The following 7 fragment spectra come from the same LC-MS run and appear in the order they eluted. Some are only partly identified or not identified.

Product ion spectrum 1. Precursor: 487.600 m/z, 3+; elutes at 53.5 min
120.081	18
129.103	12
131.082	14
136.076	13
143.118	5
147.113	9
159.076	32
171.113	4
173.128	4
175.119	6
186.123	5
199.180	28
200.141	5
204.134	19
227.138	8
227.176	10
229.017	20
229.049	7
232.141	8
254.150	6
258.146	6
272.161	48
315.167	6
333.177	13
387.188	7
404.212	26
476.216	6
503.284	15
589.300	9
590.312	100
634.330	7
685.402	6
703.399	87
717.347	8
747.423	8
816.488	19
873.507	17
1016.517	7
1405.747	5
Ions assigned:
147.113,y1
204.134,y2
333.177,y3
404.212,y4
503.284,y5
590.312,y6
703.399,y7
816.488,y8
873.507,y9
129.103,y1-H2O
186.123,y2-H2O
315.167,y3-H2O
387.188,y4-NH3
131.082,internal-TG-CO
143.118,internal-GL-CO
159.076,internal-TG
171.113,internal-GL
199.180,internal-LL-CO
227.176,internal-LL
254.150,internal-TGL-H2O
258.146,internal-SVA
272.161,internal-TGL
Possible identities:
1. SDPGKTGLLSVAEGK picked at isotope +2 - 99%
Monoisotopic mass: 1457.7726 Da

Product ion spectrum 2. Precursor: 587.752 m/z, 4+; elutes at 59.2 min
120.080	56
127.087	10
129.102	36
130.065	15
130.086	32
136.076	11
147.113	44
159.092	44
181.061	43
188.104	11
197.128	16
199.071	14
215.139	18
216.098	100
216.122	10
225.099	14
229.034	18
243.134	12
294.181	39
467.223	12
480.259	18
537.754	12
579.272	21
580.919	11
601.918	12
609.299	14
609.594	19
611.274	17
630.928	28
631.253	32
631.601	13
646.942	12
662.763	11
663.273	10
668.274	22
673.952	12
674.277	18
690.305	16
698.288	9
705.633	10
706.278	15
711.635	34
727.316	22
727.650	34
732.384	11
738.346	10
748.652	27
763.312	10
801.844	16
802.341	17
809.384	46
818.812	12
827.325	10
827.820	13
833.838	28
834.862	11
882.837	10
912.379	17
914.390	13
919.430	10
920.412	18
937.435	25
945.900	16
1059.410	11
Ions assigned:
147.113,y1
294.181,y2
480.259,y3
609.299,y4
738.346,y5
809.384,y6
937.435,y7
537.754,y8 2+
611.274,y9 2+
833.838,y13 2+
601.918,y14 3+
945.900,y15 2+
630.928,y15 3+
673.952,y16 3+
711.635,y17 3+
216.098,b2
706.278,b12 2+
129.102,y1-H2O
130.086,y1-NH3
919.430,y7-H2O
920.412,y7-NH3
579.272,y9-CH4SO 2+
801.844,y13-CH4SO 2+
199.071,b2-NH3
188.104,a2
215.139,internal-LE-CO
225.099,internal-SH
243.134,internal-LE
467.223,internal-LESH
120.080,Imm-F
159.092,Imm-W
802.341,y13-CH4SO 2+ M+1
Possible identities:
1. SQLESHSDQN[Deamidated]M[Oxidation]HQAEEWFK - 85%
2. SQLESHSDQ[Deamidated]NM[Oxidation]HQAEEWFK - 10%
Monoisotopic mass: 2346.9811 Da

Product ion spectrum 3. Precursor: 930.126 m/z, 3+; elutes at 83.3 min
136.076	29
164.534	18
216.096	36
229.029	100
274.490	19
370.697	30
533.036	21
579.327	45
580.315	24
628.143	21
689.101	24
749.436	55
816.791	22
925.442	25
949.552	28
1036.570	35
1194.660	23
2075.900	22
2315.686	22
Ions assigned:
579.327,y5
749.436,y7
949.552,y9
1036.570,y10
1194.660,y12
216.096,b2
136.076,Imm-Y
Possible identities:
1. SQSLSRSNVASSAAC[Carbamidomethyl]SSASSLGLGLAYR picked at isotope +1 - 50%
2. SQSLSRSN[Deamidated]VASSAAC[Carbamidomethyl]SSASSLGLGLAYR - 5%

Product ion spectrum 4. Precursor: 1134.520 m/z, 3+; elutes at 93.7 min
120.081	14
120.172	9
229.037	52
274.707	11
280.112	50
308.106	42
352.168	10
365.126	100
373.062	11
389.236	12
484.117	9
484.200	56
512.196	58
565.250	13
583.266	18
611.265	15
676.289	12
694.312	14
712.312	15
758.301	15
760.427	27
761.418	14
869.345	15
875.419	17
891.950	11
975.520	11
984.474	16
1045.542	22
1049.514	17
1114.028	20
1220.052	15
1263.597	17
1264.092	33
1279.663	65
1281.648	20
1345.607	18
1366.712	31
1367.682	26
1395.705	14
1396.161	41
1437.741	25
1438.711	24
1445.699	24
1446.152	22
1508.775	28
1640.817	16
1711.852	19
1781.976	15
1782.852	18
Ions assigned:
389.236,y3
760.427,y7
1045.542,y10
1279.663,y12
1366.712,y13
1437.741,y14
1508.775,y15
984.474,y20 2+
1264.092,y25 2+
1345.607,y26 2+
1396.161,y27 2+
1445.699,y28 2+
308.106,b2
365.126,b3
512.196,b4
611.265,b5
712.312,b6
694.312,b6-H2O
280.112,a2
484.200,a4
583.266,a5
352.168,internal-FGF
120.081,Imm-F
Possible identities:
1. C[Carbamidomethyl]FGFVTYSN[Deamidated]VEEADAAMAASPHAVDGNTVELK - 40%
2. C[Carbamidomethyl]FGFVTYSNVEEADAAMAASPHAVDGNTVELK picked at isotope +1 - 35%

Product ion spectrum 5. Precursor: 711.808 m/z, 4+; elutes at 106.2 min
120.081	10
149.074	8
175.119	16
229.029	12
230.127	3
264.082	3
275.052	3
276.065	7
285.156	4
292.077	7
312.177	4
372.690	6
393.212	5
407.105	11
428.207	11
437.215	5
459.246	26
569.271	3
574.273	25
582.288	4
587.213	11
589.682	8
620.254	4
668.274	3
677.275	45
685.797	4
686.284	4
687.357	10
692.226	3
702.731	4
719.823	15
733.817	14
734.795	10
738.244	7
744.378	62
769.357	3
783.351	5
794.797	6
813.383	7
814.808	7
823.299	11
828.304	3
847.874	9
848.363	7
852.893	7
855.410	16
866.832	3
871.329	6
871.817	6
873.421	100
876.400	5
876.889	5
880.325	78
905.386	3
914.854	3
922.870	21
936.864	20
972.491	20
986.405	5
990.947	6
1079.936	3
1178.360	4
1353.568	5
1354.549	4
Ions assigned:
175.119,y1
312.177,y2
459.246,y3
230.127,y3 2+
574.273,y4
687.357,y5
744.378,y6
372.690,y6 2+
873.421,y7
437.215,y7 2+
972.491,y8
813.383,y22 3+
292.077,b2
407.105,b3
692.226,b6
1178.360,b10
855.410,y7-H2O
428.207,y7-H2O 2+
264.082,a2
276.065,internal-C[Carbamidomethyl]D
285.156,internal-LGN
582.288,internal-PEALGN
120.081,Imm-F
Possible identities:
1. MC[Carbamidomethyl]DPGMTAFEPEALGNLVEGLDFHR plus a calcium ion in place of two protons (+37.947 Da), site not determined - 90%

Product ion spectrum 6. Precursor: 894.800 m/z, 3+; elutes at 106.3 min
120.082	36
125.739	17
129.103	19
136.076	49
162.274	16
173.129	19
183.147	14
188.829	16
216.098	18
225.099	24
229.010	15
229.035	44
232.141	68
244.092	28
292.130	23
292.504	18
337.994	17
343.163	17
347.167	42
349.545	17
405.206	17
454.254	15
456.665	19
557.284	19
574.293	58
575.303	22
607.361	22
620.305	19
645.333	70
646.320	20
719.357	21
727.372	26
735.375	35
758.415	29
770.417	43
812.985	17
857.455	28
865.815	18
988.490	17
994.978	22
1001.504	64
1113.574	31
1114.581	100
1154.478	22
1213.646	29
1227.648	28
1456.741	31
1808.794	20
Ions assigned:
232.141,y2
347.167,y3
574.293,y5
645.333,y6
758.415,y7
1001.504,y9
1114.581,y10
1213.646,y11
1456.741,y13
225.099,b2
607.361,b6
770.417,b7
857.455,b8
1113.574,b10
557.284,b10 2+
735.375,b13 2+
216.098,internal-SQ
244.092,internal-NE
343.163,internal-NEV
136.076,Imm-Y
Possible identities:
1. SHIGLVYSQQINEVLDQLANLN[Deamidated]GR - 99%
Monoisotopic mass: 2681.3773 Da

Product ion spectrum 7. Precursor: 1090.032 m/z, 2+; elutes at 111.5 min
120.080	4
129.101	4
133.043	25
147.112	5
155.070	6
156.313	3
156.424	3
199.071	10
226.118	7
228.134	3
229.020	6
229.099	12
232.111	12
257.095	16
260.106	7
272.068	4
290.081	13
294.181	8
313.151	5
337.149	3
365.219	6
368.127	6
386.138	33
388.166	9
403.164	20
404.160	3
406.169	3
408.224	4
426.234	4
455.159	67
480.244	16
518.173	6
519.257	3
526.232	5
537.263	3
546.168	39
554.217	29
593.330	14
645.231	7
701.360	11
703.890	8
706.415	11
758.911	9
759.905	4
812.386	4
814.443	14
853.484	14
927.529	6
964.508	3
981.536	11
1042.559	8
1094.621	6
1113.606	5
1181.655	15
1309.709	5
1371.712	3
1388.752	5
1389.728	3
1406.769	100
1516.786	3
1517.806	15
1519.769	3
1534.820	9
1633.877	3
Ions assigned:
147.112,y1
294.181,y2
365.219,y3
480.244,y4
593.330,y5
706.415,y6
853.484,y7
981.536,y8
1094.621,y9
1181.655,y10
1309.709,y11
1406.769,y12
703.890,y12 2+
1534.820,y13
1633.877,y14
257.095,b2
386.138,b3
546.168,b4
645.231,b5
129.101,y1-H2O
964.508,y8-NH3
1388.752,y12-H2O
1389.728,y12-NH3
1517.806,y13-NH3
758.911,y13-H2O 2+
368.127,b3-H2O
229.099,a2
518.173,a4
226.118,internal-QP
228.134,internal-VQ
232.111,internal-C[Carbamidomethyl]V-CO
260.106,internal-C[Carbamidomethyl]V
272.068,internal-EC[Carbamidomethyl]-H2O
290.081,internal-EC[Carbamidomethyl]
313.151,internal-PQS
388.166,internal-C[Carbamidomethyl]VQ
403.164,internal-IEC[Carbamidomethyl]
426.234,internal-PQSL
701.360,internal-PQSLQF
120.080,Imm-F
133.043,Imm-C(cam)
Possible identities:
1. C[Pyro-carbamidomethyl]IEC[Carbamidomethyl]VQPQSLQFIIDAFK - 75%

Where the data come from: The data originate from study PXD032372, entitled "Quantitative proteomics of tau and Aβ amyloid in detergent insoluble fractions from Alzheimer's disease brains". The sample originates from Homo sapiens. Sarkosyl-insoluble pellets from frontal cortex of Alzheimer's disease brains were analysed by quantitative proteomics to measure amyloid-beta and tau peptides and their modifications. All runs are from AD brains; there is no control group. The protease here was trypsin. Recorded with HCD fragmentation (instrument: Orbitrap Eclipse).